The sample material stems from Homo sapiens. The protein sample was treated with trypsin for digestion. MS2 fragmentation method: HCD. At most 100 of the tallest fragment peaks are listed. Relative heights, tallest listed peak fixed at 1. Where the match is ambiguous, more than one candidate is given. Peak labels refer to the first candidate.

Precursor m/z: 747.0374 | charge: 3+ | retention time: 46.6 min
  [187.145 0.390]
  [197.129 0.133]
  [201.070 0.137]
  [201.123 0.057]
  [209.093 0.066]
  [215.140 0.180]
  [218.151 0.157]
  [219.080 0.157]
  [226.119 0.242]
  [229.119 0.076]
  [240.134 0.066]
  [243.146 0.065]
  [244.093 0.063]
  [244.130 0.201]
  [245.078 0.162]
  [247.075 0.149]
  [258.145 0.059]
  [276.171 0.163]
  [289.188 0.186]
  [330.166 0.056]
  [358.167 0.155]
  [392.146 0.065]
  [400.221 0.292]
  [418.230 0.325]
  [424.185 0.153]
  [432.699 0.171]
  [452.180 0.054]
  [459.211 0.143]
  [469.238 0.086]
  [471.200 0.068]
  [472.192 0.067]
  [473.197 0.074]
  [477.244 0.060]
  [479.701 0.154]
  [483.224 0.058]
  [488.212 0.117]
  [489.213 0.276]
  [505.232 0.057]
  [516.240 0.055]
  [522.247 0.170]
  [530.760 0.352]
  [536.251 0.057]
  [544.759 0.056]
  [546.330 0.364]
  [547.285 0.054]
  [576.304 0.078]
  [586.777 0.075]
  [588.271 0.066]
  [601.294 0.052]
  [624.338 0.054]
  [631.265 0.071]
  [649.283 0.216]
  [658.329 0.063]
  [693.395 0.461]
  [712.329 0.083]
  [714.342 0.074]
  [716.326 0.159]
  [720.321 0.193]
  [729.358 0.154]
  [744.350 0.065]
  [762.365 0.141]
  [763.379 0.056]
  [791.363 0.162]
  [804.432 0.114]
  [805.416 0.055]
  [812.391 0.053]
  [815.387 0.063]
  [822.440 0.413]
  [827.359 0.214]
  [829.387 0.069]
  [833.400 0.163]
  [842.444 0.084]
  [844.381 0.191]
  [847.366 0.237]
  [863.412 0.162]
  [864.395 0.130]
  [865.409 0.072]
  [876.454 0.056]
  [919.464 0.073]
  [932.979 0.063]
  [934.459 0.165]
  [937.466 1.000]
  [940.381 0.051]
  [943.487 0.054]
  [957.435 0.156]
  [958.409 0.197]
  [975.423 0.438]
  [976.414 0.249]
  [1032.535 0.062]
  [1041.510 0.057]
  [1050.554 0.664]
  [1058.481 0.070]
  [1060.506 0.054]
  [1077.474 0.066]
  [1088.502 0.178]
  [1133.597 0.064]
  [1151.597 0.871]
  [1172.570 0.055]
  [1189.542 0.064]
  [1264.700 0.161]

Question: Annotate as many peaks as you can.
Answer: y2 218.151, y3 289.188, y4 418.230, y5 546.330, y6 693.395, y7 822.440, y8 937.466, y8++ 469.238, y9 1050.554, y10 1151.597, y10++ 576.304, y11 1264.700, y16++ 932.979, b2 247.075, b4 489.213, b7 847.366, b7++ 424.185, b8 975.423, b8++ 488.212, b9 1088.502, b9++ 544.759, b10 1189.542, y2-NH3 201.123, y4-H2O 400.221, y7-H2O 804.432, y7-NH3 805.416, y8-H2O 919.464, y9-H2O 1032.535, y10-H2O 1133.597, y11-NH3++ 624.338, b4-H2O 471.200, b4-NH3 472.192, b8-NH3 958.409, b8-NH3++ 479.701, b9-NH3++ 536.251, b10-NH3++ 586.777, a2 219.080, int(IT-CO) 187.145, int(IT-H2O) 197.129, int(IT) 215.140, int(LD) 229.119, int(KE-H2O) 240.134, int(KN) 243.146, int(DQ) 244.093, int(DK) 244.130, int(DE) 245.078, int(KE) 258.145, int(FK) 276.171, int(TLD) 330.166, int(DEF) 392.146, int(TLDE) 459.211, int(NKDD) 473.197, int(LDEF) 505.232

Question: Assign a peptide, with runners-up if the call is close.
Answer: MDKNKDDQITLDEFKEAAK (0.99)

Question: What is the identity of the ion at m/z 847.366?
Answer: The peak at m/z 847.366 belongs to b7, i.e. the first 7 residues (MDKNKDD), charge 1+.

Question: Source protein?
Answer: Visinin-like protein 1 (VSNL1, P62760), residues 158 to 176.